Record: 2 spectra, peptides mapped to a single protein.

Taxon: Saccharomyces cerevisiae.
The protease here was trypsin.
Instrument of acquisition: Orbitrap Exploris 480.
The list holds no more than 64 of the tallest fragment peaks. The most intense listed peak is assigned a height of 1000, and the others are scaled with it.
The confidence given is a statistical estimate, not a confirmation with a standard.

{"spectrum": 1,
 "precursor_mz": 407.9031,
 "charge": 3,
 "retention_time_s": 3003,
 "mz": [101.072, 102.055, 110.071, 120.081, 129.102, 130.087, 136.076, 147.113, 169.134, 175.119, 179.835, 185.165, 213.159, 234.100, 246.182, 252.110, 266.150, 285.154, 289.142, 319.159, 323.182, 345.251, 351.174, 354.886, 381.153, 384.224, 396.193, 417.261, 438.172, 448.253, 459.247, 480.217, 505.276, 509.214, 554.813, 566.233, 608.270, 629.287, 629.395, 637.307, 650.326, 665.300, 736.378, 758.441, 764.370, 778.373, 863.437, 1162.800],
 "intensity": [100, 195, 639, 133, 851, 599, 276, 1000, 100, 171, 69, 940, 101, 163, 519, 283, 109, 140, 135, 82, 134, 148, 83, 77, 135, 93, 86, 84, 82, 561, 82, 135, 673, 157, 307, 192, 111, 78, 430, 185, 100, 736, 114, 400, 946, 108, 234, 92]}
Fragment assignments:
immonium E: 102.055
immonium H: 110.071
y1-18: 129.102
y1-17: 130.087
y1: 147.113
a2: 185.165
b2: 213.159
y2: 246.182
int GGH: 252.110
int GAGV: 285.154
y3: 345.251
int GGHE: 381.153
y9(2+): 448.253
y11(2+): 505.276
y12(2+): 554.813
y7: 629.395
b7: 650.326
y8: 758.441
b9: 778.373
Suggested sequence: LVGGHEGAGVVVK (confidence 99%)

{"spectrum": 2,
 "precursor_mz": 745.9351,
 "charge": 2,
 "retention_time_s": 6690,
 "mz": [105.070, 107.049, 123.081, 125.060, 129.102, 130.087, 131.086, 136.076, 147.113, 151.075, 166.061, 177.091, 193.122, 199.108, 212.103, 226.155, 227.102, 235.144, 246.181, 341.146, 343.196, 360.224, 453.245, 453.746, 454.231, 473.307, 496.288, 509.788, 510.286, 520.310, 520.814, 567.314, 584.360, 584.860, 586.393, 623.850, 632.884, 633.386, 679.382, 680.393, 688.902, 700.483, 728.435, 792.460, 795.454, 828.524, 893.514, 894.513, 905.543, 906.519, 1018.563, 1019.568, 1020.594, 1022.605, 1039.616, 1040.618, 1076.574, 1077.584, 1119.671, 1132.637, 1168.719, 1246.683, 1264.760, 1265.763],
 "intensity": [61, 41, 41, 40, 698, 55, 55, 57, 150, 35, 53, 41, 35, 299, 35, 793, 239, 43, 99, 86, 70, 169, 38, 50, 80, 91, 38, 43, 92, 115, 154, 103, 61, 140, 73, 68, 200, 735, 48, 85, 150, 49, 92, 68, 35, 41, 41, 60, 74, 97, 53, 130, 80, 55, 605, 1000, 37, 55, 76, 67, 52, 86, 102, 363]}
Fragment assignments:
y1-18: 129.102
y1-17: 130.087
y1: 147.113
a2: 199.108
b2: 227.102
y2: 246.181
int PNE: 341.146
y3-17: 343.196
y3: 360.224
b8(2+): 453.245
int PNEI: 454.231
y4: 473.307
b9(2+): 509.788
y9(2+): 520.310
int PNEIL: 567.314
y10(2+): 584.360
y5: 586.393
y11(2+): 632.884
int PKPNEI: 679.382
y12-17(2+): 688.902
y7: 828.524
b9: 1018.563
y9: 1039.616
y11: 1264.760
Suggested sequence: PEPKPNEILINVK (confidence 99%)

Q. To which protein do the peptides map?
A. Alcohol dehydrogenase 3, mitochondrial (ADH3, P07246).

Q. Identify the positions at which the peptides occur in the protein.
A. PEPKPNEILINVK (54-66), LVGGHEGAGVVVK (90-102).

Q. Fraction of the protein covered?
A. 26 of its 375 residues (7%).